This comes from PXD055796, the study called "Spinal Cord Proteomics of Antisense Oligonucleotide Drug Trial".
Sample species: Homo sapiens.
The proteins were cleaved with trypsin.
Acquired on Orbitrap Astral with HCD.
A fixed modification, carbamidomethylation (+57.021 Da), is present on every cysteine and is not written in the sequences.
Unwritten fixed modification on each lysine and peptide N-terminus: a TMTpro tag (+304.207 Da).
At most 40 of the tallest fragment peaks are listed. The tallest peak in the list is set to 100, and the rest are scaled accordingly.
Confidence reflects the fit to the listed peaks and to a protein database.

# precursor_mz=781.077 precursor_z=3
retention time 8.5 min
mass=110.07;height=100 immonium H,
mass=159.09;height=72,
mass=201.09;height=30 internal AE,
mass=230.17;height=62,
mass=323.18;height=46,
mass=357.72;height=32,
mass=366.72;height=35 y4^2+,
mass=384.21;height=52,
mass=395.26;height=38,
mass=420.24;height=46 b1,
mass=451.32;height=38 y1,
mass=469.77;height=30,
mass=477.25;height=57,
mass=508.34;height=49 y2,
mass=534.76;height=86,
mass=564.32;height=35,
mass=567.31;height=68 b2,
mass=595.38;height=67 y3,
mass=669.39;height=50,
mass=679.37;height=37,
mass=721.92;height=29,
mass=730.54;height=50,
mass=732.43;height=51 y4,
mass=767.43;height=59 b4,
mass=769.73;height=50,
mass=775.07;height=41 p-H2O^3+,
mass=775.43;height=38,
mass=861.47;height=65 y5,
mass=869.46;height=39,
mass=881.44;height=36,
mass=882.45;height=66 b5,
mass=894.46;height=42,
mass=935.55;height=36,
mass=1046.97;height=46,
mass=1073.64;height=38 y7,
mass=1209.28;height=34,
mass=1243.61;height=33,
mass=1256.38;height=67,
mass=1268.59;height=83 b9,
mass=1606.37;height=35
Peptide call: DFVTDADAEVLEHSGK
How sure: 99%
PTMs: only the fixed ones | Calculated mass: 2340.2095 Da | Intensity explained: 42% | Backbone bonds with an ion: 10 of 15 | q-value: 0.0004 | Protein: Transcriptional regulator ATRX (ATRX, P46100) | Stretches of unproven order: V3-T4, A6-E9, V10-L11